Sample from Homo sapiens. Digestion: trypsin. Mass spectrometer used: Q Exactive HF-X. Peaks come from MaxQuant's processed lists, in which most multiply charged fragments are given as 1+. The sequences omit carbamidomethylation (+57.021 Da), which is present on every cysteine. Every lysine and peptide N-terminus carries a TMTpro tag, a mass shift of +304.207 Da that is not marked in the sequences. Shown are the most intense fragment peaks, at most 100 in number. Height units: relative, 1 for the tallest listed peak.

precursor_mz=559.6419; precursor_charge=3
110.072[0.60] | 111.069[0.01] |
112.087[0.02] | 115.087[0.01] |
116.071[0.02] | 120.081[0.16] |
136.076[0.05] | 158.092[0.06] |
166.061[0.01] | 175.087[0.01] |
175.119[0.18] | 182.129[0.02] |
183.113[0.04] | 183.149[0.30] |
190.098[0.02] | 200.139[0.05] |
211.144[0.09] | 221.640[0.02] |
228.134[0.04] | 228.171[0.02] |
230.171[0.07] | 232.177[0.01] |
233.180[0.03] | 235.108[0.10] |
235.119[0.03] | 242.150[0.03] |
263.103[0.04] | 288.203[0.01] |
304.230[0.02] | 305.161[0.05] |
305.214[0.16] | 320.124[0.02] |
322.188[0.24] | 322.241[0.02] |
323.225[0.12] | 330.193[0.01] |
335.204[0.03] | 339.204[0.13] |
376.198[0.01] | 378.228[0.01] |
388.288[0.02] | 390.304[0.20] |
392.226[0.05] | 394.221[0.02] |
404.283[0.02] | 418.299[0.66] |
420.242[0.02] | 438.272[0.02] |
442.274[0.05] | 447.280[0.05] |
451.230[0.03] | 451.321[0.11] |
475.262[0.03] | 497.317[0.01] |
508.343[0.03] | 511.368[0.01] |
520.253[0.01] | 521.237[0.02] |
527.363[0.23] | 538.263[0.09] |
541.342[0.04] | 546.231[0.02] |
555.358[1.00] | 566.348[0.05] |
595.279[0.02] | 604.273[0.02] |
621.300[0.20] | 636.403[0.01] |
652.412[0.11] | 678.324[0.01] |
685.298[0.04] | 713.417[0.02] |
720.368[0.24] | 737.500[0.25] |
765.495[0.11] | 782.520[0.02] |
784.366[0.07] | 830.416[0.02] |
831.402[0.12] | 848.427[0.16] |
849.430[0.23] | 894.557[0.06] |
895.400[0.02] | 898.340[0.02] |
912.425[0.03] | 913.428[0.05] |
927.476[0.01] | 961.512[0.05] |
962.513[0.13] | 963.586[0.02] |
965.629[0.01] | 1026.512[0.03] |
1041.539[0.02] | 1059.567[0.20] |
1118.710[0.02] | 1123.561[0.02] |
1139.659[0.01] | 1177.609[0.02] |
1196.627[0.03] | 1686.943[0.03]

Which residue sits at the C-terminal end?
Arginine, written R.

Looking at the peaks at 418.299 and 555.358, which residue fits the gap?
The step is 137.059; histidine (H) has residue mass 137.059 and matches it.

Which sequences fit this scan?
IHPLQVM(ox)SEFR (high)

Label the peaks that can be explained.
110.072,imm(H)
112.087,imm(R-NH3)
120.081,imm(F)
158.092,y1-NH3
175.119,y1
183.149,int(PL-CO)
200.139,int(QV-CO)
211.144,int(PL)
228.134,int(QV)
235.119,int(HP)
242.150,int(LQ)
305.161,y2-NH3
305.214,intact tag
322.188,y2
339.204,int(PLQ)
390.304,a1
418.299,b1
438.272,b5-H2O++
447.280,b5++
451.230,y3
520.253,y4-H2O
521.237,y4-NH3
527.363,a2
538.263,y4
555.358,b2
621.300,y5-CH4SO
652.412,b3
685.298,y5
720.368,y6-CH4SO
737.500,a4
765.495,b4
784.366,y6
848.427,y7-CH4SO
895.400,y7-NH3
912.425,y7
961.512,y8-CH4SO
1139.659,b7

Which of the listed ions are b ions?
b1, b2, b3, b4, b5 and b7.

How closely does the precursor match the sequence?
The error is -0.1 ppm, given a calculated m/z of 559.6420.

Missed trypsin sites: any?
No site was missed.